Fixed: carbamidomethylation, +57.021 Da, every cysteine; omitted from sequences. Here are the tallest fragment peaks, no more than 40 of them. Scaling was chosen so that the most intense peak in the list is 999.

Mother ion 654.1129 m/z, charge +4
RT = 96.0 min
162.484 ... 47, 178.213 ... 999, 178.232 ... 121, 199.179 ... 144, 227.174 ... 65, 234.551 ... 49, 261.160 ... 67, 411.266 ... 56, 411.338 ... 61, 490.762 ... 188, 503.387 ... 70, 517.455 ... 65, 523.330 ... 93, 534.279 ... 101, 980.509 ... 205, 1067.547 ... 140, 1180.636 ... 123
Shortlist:
#1 LLSLVK(+114.04)EEFLFLSPNLDSHGLK, 60%
#2 something else, 40%
Peak annotations: a2+ = 199.179, b2+ = 227.174, y9++ = 490.762, y10++ = 534.279, y9+ = 980.509, y10+ = 1067.547, y11+ = 1180.636

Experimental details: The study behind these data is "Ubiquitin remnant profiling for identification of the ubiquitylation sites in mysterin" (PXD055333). Organism of origin: Homo sapiens. The sample: strain: HEK293T; material: cells; genotype: mysterin RING finger mutant (H4014N) overexpression; extract: K-ε-GG ubiquitin remnant peptide enrichment. Digestion: trypsin. The instrument was Orbitrap Fusion Lumos, and the fragmentation method was HCD.